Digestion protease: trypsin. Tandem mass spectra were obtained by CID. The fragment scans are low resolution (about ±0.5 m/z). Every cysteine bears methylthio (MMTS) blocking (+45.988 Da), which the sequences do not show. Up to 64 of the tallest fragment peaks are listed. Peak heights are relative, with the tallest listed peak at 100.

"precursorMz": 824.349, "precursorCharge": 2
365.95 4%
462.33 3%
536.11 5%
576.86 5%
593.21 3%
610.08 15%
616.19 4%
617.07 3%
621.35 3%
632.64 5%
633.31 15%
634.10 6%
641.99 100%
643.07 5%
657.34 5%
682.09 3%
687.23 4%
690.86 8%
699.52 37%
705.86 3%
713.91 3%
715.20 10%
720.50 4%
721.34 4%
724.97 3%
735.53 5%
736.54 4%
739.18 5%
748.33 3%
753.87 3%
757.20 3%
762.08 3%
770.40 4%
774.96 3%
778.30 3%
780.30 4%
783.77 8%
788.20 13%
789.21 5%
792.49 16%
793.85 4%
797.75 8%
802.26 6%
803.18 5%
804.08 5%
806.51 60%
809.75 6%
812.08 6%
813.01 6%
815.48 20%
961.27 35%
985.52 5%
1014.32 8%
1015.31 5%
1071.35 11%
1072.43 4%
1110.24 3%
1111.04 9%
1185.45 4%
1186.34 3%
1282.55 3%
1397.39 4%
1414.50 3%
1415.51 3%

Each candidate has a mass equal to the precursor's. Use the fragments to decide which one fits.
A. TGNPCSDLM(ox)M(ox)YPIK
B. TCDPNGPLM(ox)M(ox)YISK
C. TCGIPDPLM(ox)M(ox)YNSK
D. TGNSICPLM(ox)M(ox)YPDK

Option B. Compare the matched b and y ions: 1 for A, 15 for B, 5 for C and 0 for D.

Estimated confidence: 99%
Fragment matches:
b3+: 365.95
y10++: 593.21
b6-H2O+: 616.19
y11++: 641.99
y5+: 657.34
y12++: 699.52
y6+: 804.08
precursor-H2O++: 815.48
y8+: 1014.32
y8+ isotope: 1015.31
y9+: 1071.35
y9+ isotope: 1072.43
a10+: 1110.24
y10+: 1185.45
y10+ isotope: 1186.34
y11+: 1282.55
b12+: 1414.50
b12+ isotope: 1415.51